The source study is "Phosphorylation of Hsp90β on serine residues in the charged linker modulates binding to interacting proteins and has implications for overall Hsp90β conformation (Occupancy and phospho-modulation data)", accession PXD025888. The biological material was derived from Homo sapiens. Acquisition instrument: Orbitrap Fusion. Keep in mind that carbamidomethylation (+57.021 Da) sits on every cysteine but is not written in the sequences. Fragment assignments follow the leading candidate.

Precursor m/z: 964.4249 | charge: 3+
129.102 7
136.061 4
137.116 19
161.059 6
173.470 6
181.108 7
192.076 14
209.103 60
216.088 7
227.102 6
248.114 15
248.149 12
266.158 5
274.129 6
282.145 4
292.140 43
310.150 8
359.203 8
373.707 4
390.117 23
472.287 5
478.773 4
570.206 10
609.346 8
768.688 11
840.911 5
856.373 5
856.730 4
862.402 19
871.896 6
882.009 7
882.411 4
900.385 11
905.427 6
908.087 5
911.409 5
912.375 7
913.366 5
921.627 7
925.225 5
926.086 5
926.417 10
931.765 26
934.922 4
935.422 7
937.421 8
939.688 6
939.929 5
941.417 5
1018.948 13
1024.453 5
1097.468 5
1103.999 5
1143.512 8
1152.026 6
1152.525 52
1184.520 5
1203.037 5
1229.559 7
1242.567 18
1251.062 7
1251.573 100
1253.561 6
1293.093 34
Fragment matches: none made
Candidate peptides: no reliable match
Precursor neutral mass: 2890.253 Da